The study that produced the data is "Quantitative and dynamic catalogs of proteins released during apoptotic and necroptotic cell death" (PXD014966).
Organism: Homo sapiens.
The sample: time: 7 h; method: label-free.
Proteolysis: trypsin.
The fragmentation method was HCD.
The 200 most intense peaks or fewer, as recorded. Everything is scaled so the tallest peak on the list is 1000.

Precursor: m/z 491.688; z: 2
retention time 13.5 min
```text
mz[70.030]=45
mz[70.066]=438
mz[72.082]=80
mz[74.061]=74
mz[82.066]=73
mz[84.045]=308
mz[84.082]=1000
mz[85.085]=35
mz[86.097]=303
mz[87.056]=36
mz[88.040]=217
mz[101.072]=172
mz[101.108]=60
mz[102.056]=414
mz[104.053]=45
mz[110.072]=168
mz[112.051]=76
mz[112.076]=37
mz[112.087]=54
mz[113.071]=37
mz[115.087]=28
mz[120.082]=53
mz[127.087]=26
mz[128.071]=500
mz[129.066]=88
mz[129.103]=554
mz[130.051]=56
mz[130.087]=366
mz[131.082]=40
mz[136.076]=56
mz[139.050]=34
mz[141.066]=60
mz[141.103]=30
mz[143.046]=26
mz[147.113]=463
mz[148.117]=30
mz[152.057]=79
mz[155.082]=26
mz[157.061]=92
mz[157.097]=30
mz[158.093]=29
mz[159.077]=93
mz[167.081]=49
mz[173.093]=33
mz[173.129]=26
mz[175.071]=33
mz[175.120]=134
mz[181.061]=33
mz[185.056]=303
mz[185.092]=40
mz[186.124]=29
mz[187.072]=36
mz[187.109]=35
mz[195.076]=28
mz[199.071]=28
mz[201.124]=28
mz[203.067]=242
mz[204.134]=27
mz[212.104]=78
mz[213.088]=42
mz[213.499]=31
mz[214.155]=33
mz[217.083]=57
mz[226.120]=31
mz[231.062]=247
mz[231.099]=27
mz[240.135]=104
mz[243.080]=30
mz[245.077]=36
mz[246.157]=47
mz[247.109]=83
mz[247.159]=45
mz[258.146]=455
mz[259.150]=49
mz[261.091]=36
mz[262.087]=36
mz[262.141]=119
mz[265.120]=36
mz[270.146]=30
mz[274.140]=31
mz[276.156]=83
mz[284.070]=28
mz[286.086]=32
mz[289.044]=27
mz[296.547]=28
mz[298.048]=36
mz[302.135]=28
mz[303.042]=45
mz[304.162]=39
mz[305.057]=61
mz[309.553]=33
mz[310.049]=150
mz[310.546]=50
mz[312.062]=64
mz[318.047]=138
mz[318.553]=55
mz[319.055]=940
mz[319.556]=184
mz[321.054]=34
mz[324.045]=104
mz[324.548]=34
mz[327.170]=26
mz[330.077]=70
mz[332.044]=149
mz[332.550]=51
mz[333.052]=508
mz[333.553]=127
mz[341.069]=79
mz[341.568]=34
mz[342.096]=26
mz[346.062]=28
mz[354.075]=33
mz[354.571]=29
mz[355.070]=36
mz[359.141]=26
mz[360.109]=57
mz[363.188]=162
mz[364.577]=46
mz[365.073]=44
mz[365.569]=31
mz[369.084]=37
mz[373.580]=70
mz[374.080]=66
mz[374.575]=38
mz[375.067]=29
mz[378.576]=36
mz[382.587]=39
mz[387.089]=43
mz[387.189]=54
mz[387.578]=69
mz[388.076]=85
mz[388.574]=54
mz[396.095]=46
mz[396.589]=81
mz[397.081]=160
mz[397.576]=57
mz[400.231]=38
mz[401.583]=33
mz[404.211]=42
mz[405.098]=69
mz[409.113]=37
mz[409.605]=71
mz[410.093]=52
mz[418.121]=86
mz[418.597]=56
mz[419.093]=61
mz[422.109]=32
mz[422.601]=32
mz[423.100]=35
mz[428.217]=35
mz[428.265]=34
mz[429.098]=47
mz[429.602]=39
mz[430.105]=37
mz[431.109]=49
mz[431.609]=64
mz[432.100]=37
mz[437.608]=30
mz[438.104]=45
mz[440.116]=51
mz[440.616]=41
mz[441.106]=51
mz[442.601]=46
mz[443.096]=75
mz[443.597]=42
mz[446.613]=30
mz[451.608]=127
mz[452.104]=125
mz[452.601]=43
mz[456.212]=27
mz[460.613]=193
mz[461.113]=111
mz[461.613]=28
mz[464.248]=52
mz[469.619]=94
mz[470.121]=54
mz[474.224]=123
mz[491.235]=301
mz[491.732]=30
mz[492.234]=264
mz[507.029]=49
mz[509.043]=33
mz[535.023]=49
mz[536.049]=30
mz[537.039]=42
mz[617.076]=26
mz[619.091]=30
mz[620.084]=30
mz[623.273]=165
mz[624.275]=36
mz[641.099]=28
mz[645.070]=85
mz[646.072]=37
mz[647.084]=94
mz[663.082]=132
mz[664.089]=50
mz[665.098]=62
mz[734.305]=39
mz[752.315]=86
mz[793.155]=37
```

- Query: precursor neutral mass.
  981.361 Da. Working: subtract the proton mass 1.00728 from the m/z, then multiply by 2.

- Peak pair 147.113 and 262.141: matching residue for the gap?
  The gap comes to 115.028. The residue that fits is aspartate (D), residue mass 115.027.

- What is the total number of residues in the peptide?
  8 residues in total.

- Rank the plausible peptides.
  DDEMETDK
Chance of being right: 95%

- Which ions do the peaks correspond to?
  immonium T at 74.061, immonium E-H2O at 84.045, immonium K-NH3 at 84.082, immonium K-NH3 M+1 at 85.085, a1 at 88.040, immonium K at 101.108, immonium E at 102.056, immonium M at 104.053, y1-H2O at 129.103, y1-NH3 at 130.087, y1 at 147.113, y1 M+1 at 148.117, a2 at 203.067, b2 at 231.062, y2 at 262.141, b3-H2O at 342.096, b3 at 360.109, y3 at 363.188, y4-H2O at 474.224, y5 at 623.273, y5 M+1 at 624.275, y6-H2O at 734.305, y6 at 752.315

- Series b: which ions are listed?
  b2 and b3.